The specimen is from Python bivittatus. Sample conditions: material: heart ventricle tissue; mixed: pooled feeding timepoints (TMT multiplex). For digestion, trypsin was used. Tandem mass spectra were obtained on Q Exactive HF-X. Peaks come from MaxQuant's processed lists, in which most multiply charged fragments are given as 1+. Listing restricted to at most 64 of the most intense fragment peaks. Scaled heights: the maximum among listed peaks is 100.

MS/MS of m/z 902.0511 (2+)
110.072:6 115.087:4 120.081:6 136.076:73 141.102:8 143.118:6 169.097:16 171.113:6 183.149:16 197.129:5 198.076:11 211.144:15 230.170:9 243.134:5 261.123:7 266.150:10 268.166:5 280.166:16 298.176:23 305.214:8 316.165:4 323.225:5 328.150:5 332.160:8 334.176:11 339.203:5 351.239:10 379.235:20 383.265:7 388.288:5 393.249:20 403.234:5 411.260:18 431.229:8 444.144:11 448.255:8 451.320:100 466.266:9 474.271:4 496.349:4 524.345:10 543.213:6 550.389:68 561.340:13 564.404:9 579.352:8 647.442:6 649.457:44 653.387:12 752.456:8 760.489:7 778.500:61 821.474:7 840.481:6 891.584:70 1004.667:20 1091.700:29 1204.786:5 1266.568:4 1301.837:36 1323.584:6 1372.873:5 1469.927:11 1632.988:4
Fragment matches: 451.320 (y(1)), 550.389 (y(2)), 649.457 (y(3)), 778.500 (y(4)), 891.584 (y(5)), 1004.667 (y(6)), 1091.700 (y(7)), 1204.786 (y(8)), 1301.837 (y(9)), 1372.873 (y(10)), 1469.927 (y(11)), 1632.988 (y(12)), 171.113 (b(2)), 334.176 (b(3)), 431.229 (b(4)), 760.489 (y(4)-H2O), 316.165 (b(3)-H2O), 143.118 (a(2)), 403.234 (a(4)), 141.102 (internal PA-CO), 169.097 (internal PA), 183.149 (internal PL-CO), 211.144 (internal PL), 243.134 (internal IE), 261.123 (internal YP), 266.150 (internal PAP), 280.166 (internal PLS-H2O), 298.176 (internal PLS), 332.160 (internal YPA), 379.235 (internal PAPL), 411.260 (internal PLSI), 466.266 (internal PAPLS), 524.345 (internal PLSII), 579.352 (internal PAPLSI), 653.387 (internal PLSIIE), 136.076 (imm Y), 305.214 (whole tag)
Proposed peptides: {"GLYPAPLSIIEVVK[TMTpro]": 0.99}
Calculated mass: 1802.0878 Da; Bonds covered: 12 of 13; Protein: Trifunctional enzyme subunit alpha, mitochondrial (HADHA, A0A9F2NGY9); Position in protein: 302-315; Observed mass: 1802.088 Da; Residues whose order the peaks leave open: G1-L2